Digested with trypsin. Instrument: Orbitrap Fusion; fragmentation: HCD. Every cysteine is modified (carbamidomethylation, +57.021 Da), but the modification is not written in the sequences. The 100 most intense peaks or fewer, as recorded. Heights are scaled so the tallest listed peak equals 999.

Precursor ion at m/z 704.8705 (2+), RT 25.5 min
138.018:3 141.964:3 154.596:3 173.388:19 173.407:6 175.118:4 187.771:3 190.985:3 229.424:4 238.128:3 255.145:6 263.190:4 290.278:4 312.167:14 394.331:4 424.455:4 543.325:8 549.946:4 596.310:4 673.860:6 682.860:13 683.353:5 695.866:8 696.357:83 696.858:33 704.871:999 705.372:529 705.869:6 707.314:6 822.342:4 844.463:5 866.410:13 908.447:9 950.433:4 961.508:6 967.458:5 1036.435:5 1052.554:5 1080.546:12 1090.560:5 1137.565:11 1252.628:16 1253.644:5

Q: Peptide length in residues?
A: 12 amino acid residues.

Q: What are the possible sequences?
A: RYQFAAETIGPR
Match confidence: 99%

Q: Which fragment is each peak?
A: y1 = 175.118 | y2-NH3 = 255.145 | y3-NH3 = 312.167 | y5 = 543.325 | prec-H2O++ = 695.866 | prec-NH3++ = 696.357 | prec-NH3++ M+1 = 696.858 | prec++ = 704.871 | prec++ M+1 = 705.372 | prec++ M+2 = 705.869 | b7 = 866.410 | b8-NH3 = 950.433 | y9 = 961.508 | b8 = 967.458 | a9 = 1052.554 | b9 = 1080.546 | b10 = 1137.565 | y11 = 1252.628

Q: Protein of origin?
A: Bifunctional phosphoglucose/phosphomannose isomerase (FEAC_12120, A0A0D8FVD4), residues 275 to 286.